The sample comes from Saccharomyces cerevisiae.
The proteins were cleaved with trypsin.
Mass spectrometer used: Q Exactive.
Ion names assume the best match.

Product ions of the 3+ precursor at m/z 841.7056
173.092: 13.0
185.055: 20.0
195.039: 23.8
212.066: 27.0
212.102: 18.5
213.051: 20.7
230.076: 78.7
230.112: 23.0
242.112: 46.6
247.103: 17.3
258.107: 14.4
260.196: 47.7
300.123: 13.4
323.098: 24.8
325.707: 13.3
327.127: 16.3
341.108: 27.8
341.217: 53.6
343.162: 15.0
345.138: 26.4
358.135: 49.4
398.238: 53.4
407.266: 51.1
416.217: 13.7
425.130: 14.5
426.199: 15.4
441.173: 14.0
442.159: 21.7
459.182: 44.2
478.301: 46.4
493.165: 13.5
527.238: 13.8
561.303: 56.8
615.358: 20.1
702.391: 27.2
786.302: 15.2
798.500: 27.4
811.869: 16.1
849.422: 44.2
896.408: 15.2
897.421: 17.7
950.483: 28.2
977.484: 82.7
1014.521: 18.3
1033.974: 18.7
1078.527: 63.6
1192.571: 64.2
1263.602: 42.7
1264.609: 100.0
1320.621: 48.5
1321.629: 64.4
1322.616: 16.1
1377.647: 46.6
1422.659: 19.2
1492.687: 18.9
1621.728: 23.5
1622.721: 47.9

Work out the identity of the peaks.
212.066 is b2-H2O; 212.102 is int QT-H2O; 213.051 is b2-NH3; 230.076 is b2; 230.112 is int QT; 258.107 is int ADA; 260.196 is y2; 341.108 is b3-NH3; 345.138 is int SADA; 358.135 is b3; 407.266 is y3; 416.217 is y7-H2O++; 441.173 is b4-H2O; 442.159 is b4-NH3; 459.182 is b4; 478.301 is y4; 615.358 is y5; 702.391 is y6; 849.422 is y7; 896.408 is y17++; 977.484 is y9; 1078.527 is y10; 1192.571 is y11; 1320.621 is y12; 1321.629 is y12 isotope; 1377.647 is y13; 1492.687 is y14; 1621.728 is y15

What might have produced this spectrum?
DNQTSADAVEDGQNTGAM[Oxidation]SHAFIK
How sure: 0.99

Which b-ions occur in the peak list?
b2, b3 and b4.

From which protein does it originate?
Metacaspase-1 (MCA1, Q08601), residues 364 to 387.

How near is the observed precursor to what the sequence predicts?
Against the calculated m/z of 841.7066, the error is -1.2 ppm.

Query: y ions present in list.
y2, y3, y4, y5, y6, y7, y9, y10, y11, y12, y13, y14, y15 and y17.